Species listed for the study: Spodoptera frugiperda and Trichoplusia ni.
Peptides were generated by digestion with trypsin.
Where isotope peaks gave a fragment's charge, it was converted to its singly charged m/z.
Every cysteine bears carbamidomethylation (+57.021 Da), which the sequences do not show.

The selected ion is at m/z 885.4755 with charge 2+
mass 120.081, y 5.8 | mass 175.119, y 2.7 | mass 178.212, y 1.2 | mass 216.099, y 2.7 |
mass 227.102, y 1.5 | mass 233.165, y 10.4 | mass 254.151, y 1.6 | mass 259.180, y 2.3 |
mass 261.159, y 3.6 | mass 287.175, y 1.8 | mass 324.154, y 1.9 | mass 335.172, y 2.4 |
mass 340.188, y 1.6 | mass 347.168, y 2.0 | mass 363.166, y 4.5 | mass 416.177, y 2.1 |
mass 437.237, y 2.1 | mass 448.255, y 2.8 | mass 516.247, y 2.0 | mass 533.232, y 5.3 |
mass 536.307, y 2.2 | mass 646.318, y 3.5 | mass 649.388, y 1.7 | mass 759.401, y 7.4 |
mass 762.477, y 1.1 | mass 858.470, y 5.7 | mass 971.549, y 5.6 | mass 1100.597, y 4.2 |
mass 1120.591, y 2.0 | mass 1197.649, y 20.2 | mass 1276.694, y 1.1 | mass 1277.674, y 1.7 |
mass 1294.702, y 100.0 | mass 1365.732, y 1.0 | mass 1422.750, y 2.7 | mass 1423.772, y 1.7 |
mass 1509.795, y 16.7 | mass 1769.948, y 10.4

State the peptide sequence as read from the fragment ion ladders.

The precursor has m/z 885.4755 and charge 2+, which gives a neutral mass of 1768.936 Da.

y-ion ladder, read starting at the C-terminus, from H2O plus a proton (19.018):
y1 175.119: +156.101 = R
y3 347.168: +172.049 = perhaps D + G (order unknown)
y? 533.232: +186.064 = perhaps W, or A + D, or E + G (order unknown)
y? 646.318: +113.086 = L/I
y? 759.401: +113.083 = L/I
y? 858.470: +99.069 = V
y? 971.549: +113.079 = L/I
y? 1100.597: +129.048 = E
y? 1197.649: +97.052 = P
y? 1294.702: +97.053 = P
y? 1365.732: +71.030 = A
y? 1422.750: +57.018 = G
y? 1509.795: +87.045 = S
Gap between the last y ion and the whole peptide (MH+): 260.15 = perhaps F + L/I (order unknown)

We read the b series from the N-terminus, starting from a proton (1.007):
b2 261.159: +260.152 = perhaps F + L/I (order unknown)
b? 1423.772: +1162.613 = residues not identified by this step
MH+ minus water minus the last b ion: 328.16 = residues not identified by this step

Result: <gap 260.152>SGAPPELVLL<gap 186.064><gap 172.049>R, incomplete where a mass is shown. Any L could be I.

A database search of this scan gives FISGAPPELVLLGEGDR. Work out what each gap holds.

FI accounts for the 260.152 gap (calc. 260.152).
GE accounts for the 186.064 gap (calc. 186.064).
GD accounts for the 172.049 gap (calc. 172.048).
Calculated mass 1768.936 Da; observed 1768.936 Da.

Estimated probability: 0.99
Annotated peaks:
Imm-F	120.081
y1	175.119
internal SGA	216.099
internal PE	227.102
a2	233.165
b2	261.159
internal PPE	324.154
internal PEL	340.188
y3	347.168
internal PPEL	437.237
y5	533.232
internal PPELV	536.307
y6	646.318
internal PPELVL	649.388
y7	759.401
y8	858.470
y9	971.549
y10	1100.597
y11	1197.649
y12-18	1276.694
y12-17	1277.674
y12	1294.702
y13	1365.732
y14	1422.750
b14	1423.772
y15	1509.795
parent	1769.948